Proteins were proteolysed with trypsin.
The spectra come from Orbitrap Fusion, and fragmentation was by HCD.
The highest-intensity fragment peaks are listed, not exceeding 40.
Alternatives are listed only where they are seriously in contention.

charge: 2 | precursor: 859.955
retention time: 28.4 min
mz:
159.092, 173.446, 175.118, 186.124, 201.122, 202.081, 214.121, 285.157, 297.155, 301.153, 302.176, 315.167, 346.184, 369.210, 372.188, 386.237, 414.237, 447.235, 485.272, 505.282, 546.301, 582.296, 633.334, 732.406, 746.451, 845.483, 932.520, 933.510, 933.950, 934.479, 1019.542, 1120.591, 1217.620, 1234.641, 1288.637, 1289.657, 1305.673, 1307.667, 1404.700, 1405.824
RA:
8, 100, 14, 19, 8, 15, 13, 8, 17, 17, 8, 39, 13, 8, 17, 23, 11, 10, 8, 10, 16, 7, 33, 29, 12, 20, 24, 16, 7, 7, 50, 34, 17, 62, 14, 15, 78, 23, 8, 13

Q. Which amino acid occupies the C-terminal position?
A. Arginine, R.

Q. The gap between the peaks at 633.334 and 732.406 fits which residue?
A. A difference of 99.072 is observed; it matches valine (V), residue mass 99.068.

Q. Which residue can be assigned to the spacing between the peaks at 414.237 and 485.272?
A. With a residue mass of 71.037, alanine (A) matches the gap of 71.035.

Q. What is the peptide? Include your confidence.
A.
  LSNVANTSSIVSSLGNR, probability 99%

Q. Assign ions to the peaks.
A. 1305.673 y13, 1234.641 y12, 1019.542 y10, 315.167 b3, 1120.591 y11, 633.334 y6, 732.406 y7, 932.520 y9, 386.237 a4, 845.483 y8, 186.124 internal NV-CO, 297.155 b3-H2O, 1217.620 y12-NH3, 301.153 internal SNV, 372.188 internal SNVA, 546.301 y5, 202.081 internal SN, 175.118 y1, 1288.637 y13-NH3, 346.184 y3, 214.121 internal NV, 414.237 b4, 201.122 b2, 485.272 b5, 285.157 internal NVA, 582.296 b6-NH3

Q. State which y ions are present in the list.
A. y1, y3, y5, y6, y7, y8, y9, y10, y11, y12 and y13.

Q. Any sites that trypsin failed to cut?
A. None were missed.